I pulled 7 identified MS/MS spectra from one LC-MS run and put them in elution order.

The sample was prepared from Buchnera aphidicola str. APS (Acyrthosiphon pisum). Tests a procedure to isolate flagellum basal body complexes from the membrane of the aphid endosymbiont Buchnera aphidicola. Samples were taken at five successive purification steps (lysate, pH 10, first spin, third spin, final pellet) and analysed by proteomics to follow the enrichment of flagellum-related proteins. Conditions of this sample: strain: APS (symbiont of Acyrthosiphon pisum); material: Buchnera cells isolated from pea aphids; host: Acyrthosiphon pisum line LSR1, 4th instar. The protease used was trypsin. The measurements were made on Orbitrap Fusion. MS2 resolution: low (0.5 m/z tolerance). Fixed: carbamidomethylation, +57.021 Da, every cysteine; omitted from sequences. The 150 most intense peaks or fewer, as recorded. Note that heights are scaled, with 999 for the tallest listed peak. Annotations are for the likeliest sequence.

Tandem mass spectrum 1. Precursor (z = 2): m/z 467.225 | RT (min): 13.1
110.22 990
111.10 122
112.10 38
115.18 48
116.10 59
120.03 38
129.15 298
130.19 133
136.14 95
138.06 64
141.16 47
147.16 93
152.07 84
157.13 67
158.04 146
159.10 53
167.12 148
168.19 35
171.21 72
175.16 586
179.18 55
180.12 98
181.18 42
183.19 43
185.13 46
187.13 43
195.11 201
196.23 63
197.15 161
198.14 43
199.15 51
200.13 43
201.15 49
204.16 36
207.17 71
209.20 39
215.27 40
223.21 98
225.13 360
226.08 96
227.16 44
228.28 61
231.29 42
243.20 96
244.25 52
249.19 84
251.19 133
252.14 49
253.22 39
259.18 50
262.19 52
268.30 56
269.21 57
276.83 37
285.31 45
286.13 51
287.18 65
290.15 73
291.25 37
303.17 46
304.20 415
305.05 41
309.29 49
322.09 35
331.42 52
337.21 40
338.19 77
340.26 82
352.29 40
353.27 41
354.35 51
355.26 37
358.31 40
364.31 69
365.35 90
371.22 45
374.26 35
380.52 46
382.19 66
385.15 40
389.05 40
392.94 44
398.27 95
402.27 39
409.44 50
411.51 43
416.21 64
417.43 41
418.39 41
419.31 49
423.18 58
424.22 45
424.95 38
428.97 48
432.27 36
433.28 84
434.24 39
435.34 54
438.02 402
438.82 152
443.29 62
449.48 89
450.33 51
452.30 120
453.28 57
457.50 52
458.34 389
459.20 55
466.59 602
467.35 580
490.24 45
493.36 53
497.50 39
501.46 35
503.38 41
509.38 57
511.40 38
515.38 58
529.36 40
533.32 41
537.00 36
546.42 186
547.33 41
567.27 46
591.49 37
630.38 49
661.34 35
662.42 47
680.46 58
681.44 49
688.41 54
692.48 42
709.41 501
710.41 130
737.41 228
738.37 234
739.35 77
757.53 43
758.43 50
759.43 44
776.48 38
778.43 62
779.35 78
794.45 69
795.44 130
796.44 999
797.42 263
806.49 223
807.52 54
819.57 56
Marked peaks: y1 = 175.16 | y2 = 304.20 | y3 = 433.28 | y4 = 546.42 | y5 = 709.41 | y6 = 796.44 | b2 = 225.13 | b4 2+ = 251.19 | b5 = 630.38 | y6-H2O = 778.43 | b2-H2O = 207.17 | a2 = 197.15 | parent-H2O 2+ = 458.34 | immonium Y = 136.14 | y4 isotope = 547.33 | y5 isotope = 710.41 | y6 isotope = 797.42
First choice: HSYLEER [confident]
Neutral mass: 932.435 Da

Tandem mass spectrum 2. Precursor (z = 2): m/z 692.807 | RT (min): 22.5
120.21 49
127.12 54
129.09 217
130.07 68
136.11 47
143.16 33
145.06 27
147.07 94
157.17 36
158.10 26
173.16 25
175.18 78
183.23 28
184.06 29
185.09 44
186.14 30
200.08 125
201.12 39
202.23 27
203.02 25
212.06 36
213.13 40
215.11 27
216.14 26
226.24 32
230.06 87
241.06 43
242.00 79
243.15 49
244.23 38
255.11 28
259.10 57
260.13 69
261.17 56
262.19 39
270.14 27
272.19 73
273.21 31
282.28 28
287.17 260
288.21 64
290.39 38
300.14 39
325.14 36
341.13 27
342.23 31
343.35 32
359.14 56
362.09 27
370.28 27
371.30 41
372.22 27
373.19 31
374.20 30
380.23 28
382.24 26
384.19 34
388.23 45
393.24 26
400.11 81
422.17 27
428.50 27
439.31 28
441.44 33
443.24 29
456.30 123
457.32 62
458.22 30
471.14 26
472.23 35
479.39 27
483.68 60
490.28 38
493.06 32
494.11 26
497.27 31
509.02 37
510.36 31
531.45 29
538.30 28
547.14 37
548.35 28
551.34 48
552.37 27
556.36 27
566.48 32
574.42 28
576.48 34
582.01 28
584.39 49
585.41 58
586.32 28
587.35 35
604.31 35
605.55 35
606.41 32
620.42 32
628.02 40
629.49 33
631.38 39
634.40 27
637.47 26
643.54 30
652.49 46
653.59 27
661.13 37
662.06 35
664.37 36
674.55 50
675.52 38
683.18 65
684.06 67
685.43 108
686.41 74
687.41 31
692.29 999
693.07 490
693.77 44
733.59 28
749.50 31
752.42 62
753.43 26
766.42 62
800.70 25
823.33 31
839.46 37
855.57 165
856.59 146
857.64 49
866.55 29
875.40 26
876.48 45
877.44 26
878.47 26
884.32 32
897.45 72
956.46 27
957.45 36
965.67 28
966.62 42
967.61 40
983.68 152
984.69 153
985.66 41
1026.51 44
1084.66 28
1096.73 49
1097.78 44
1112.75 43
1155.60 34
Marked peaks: y1 = 147.07 | y2 = 260.13 | y3 = 388.23 | y4 = 551.34 | y6 = 766.42 | y7 = 897.45 | y8 = 1026.51 | y9 = 1155.60 | b2 = 230.06 | b3 = 359.14 | y1-H2O = 129.09 | b2-H2O = 212.06 | b3-H2O = 341.13 | b4-NH3 = 471.14 | parent-H2O 2+ = 684.06 | immonium Y = 136.11
First choice: NDEEMNTYQIK [probable]
Neutral mass: 1383.599 Da

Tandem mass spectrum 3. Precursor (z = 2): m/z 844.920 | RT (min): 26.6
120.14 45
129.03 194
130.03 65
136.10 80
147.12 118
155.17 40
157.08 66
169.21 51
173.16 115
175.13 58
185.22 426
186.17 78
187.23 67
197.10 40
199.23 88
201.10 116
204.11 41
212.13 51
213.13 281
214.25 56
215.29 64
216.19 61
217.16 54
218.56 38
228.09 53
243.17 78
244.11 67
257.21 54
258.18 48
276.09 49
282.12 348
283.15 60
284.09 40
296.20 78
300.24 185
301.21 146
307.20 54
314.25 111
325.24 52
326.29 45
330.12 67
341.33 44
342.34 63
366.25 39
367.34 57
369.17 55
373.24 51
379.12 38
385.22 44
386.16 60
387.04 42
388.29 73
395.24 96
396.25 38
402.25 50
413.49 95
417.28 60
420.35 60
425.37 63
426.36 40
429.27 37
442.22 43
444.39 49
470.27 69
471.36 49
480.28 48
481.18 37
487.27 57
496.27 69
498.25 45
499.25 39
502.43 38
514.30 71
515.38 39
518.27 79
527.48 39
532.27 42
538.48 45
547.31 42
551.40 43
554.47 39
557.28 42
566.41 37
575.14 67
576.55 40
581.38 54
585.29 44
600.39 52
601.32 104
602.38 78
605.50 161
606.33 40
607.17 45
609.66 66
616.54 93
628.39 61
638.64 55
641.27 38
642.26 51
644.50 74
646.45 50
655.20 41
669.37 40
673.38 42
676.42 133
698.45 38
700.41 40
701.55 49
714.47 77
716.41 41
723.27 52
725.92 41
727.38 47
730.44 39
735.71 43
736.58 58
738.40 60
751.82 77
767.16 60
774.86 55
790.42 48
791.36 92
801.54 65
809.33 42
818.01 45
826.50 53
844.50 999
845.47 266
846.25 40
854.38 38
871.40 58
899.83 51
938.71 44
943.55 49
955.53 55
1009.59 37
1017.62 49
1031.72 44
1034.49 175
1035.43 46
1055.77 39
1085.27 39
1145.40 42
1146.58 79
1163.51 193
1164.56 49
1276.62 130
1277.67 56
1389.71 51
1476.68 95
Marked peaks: y1 = 147.12 | y4 = 518.27 | y5 = 605.50 | y6 = 676.42 | y7 = 791.36 | y9 = 1034.49 | y10 = 1163.51 | y11 = 1276.62 | y12 = 1389.71 | y13 = 1476.68 | b2 = 213.13 | b3 = 300.24 | y2-H2O = 257.21 | b4-H2O = 395.24 | a2 = 185.22 | y5 isotope = 606.33 | y9 isotope = 1035.43 | y10 isotope = 1164.56 | y11 isotope = 1277.67
First choice: VISIIEDQDASNEQK [confident]
Neutral mass: 1687.825 Da

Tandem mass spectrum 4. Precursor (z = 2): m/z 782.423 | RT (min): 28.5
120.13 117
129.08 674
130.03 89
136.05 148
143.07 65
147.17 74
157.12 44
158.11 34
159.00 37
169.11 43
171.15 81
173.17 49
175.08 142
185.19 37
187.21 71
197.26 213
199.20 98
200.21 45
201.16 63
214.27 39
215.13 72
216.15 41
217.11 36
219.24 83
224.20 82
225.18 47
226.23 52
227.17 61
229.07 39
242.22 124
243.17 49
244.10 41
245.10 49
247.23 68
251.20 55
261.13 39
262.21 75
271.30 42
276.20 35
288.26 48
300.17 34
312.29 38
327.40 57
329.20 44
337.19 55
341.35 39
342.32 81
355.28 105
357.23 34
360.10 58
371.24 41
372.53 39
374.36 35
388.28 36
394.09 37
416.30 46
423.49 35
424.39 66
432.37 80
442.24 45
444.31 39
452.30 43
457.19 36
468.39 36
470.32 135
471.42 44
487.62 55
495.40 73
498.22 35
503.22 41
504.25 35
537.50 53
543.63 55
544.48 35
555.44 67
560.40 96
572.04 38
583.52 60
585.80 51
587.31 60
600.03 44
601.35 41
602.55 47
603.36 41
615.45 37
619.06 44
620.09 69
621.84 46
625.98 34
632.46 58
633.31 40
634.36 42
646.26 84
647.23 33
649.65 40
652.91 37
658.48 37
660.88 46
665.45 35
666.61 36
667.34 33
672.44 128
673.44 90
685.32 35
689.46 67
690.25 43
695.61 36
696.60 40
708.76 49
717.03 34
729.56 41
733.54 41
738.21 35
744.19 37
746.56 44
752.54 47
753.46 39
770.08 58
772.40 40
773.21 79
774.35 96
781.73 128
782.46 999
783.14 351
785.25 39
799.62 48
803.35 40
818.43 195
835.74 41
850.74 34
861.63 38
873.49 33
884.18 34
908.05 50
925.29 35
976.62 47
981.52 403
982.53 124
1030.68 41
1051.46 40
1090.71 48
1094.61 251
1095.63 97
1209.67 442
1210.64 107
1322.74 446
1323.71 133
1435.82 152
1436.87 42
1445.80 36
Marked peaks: y1 = 175.08 | y2 = 262.21 | y4 = 432.37 | y5 = 560.40 | y6 = 689.46 | y7 = 818.43 | y8 = 981.52 | y9 = 1094.61 | y10 = 1209.67 | y11 = 1322.74 | y12 = 1435.82 | b2 = 242.22 | b3 = 355.28 | b4 = 470.32 | b5 = 583.52 | b6 = 746.56 | y1-H2O = 157.12 | y3-H2O = 357.23 | b2-H2O = 224.20 | b4-H2O = 452.30 | b6-NH3 = 729.56 | a2 = 214.27 | a3 = 327.40 | a5 = 555.44 | a8 = 976.62 | immonium Y = 136.05 | b4 isotope = 471.42 | y8 isotope = 982.53 | y9 isotope = 1095.63 | y10 isotope = 1210.64 | y11 isotope = 1323.71 | y12 isotope = 1436.87
First choice: KIIDLYEEQGISR [confident]
Neutral mass: 1562.831 Da

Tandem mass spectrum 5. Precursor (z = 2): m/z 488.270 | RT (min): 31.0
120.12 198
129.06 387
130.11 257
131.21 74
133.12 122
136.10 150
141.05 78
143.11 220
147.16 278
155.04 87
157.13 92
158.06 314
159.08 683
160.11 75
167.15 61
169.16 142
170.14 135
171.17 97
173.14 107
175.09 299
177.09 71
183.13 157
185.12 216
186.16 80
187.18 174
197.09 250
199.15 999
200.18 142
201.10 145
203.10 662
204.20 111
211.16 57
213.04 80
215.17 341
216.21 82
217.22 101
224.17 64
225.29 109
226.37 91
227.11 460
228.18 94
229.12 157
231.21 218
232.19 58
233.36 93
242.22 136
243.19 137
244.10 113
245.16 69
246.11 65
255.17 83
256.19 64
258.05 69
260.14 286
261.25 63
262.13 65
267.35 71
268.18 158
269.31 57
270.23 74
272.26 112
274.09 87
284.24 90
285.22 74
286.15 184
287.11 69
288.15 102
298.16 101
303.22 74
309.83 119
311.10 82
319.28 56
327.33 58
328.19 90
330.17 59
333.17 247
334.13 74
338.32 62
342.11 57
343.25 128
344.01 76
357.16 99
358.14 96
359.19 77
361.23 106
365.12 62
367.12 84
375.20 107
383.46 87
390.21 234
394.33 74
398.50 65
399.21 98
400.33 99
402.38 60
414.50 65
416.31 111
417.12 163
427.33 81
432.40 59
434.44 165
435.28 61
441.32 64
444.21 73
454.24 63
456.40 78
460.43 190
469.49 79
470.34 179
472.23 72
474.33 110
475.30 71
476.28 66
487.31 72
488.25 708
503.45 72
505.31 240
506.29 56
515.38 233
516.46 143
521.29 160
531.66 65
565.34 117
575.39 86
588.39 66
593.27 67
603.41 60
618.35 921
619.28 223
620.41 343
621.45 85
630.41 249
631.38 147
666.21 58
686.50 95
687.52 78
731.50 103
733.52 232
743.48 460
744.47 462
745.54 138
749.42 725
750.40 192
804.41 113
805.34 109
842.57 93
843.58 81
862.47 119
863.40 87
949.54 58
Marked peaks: y1 = 147.16 | y2 = 333.17 | y4 = 521.29 | y5 = 618.35 | y5 2+ = 309.83 | y6 = 749.42 | y7 = 862.47 | b2 = 227.11 | y1-H2O = 129.06 | a2 = 199.15 | a3 = 330.17 | immonium W = 159.08 | y5 isotope = 619.28 | y6 isotope = 750.40
First choice: IIMPSTWK [confident]
Neutral mass: 974.525 Da

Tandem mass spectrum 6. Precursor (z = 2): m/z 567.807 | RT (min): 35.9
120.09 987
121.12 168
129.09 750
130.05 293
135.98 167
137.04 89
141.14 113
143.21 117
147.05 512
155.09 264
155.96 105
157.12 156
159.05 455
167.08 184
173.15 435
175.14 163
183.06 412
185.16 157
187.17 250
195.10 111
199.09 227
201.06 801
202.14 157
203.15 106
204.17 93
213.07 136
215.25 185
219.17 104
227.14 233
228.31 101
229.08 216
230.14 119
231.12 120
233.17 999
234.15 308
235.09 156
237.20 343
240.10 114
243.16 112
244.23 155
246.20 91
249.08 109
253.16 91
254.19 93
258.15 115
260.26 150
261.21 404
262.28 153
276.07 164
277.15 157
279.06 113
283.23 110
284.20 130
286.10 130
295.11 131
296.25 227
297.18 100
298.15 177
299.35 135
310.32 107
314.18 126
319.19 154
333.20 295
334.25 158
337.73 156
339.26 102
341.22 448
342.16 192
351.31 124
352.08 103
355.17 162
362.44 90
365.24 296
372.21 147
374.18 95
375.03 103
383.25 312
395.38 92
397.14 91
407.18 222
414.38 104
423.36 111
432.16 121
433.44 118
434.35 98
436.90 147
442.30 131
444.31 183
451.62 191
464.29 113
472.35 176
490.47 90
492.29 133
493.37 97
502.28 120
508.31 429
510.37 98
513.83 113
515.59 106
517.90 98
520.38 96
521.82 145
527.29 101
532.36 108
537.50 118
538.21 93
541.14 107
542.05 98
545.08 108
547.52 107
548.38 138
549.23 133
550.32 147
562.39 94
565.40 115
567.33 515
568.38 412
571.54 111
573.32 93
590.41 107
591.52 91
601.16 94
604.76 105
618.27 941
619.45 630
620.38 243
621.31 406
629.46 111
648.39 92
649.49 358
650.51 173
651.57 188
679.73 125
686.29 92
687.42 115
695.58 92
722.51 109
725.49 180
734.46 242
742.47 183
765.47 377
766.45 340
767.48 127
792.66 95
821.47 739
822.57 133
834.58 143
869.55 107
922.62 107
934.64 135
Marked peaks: y1 = 147.05 | y2 = 276.07 | y3 = 407.18 | y4 = 508.31 | y5 = 621.31 | y6 = 734.46 | y7 = 821.47 | b2 = 201.06 | b3 = 314.18 | y1-H2O = 129.09 | b2-H2O = 183.06 | b4-H2O = 383.25 | a2 = 173.15 | y7 isotope = 822.57
First choice: EALSLLTMEK [confident]
Neutral mass: 1133.599 Da

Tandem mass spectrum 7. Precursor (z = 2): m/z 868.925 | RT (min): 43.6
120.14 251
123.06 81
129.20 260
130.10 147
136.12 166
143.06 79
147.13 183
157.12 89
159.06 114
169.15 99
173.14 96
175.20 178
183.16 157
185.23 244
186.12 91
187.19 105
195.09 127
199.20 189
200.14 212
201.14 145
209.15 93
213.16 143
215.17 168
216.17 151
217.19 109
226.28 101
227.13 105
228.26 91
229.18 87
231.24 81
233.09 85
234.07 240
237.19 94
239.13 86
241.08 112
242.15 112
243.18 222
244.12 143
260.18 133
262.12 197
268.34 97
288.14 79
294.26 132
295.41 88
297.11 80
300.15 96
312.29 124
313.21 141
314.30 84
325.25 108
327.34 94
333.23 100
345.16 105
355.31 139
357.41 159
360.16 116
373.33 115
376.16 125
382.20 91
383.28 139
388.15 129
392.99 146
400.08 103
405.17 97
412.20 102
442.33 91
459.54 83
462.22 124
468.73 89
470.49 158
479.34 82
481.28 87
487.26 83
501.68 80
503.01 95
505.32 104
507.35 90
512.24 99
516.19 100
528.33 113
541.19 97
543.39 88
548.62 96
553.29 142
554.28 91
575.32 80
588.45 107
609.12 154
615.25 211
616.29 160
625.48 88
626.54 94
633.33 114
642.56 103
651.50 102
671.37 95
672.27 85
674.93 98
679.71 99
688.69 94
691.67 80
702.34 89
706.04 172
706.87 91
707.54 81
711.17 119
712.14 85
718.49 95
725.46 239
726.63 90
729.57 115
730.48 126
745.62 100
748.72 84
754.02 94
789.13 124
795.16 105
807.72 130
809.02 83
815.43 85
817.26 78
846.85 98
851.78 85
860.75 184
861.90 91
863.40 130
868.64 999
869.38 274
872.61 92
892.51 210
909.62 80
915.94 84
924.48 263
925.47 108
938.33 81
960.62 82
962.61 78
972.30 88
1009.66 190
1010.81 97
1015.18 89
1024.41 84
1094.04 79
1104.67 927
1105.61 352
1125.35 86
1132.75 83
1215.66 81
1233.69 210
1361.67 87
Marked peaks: y1 = 175.20 | y6 = 892.51 | y8 = 1104.67 | y9 = 1233.69 | y10 = 1361.67 | b2 = 262.12 | b3 = 376.16 | b5 = 633.33 | b6 = 730.48 | y9-H2O = 1215.66 | b4-NH3 = 487.26 | immonium F = 120.14 | immonium Y = 136.12 | y8 isotope = 1105.61
First choice: NFNKEPDFYFFIR [confident]
Neutral mass: 1735.835 Da